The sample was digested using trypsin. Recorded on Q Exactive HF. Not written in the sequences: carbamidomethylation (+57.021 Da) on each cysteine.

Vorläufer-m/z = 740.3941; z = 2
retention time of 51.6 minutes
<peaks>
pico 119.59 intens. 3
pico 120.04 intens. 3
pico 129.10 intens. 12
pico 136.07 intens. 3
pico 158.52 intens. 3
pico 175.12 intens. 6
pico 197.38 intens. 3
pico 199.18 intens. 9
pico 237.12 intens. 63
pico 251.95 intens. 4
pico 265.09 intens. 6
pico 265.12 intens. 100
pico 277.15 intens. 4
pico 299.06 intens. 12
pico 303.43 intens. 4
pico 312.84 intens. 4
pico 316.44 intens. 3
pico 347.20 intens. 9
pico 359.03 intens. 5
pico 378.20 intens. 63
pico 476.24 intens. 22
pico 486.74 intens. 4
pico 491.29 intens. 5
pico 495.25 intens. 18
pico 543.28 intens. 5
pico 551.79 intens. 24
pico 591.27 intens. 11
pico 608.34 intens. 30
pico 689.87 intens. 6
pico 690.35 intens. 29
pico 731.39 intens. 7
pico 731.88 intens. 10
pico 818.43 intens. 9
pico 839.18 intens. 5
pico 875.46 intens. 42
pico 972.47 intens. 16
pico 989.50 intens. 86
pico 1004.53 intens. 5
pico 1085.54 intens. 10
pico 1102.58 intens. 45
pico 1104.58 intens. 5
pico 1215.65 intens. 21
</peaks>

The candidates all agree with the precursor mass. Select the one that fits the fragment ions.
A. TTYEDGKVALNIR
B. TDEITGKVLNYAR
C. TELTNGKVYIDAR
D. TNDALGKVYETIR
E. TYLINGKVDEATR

Select E (TYLINGKVDEATR). Per candidate, the matched b and y ions number 2 for A, 2 for B, 2 for C, 2 for D and 17 for E.

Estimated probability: 99%
Peak annotations: 175.12 is y1 | 347.20 is y3 | 476.24 is y4 | 591.27 is y5 | 690.35 is y6 | 818.43 is y7 | 875.46 is y8 | 989.50 is y9 | 495.25 is y9^2 | 1102.58 is y10 | 551.79 is y10^2 | 608.34 is y11^2 | 689.87 is y12^2 | 265.12 is b2 | 378.20 is b3 | 491.29 is b4 | 1004.53 is b9 | 972.47 is y9-NH3 | 486.74 is y9-NH3^2 | 543.28 is y10-NH3^2 | 237.12 is a2 | 731.39 is precursor-H2O^2 | 731.88 is precursor-NH3^2 | 277.15 is internal YL | 136.07 is immonium Y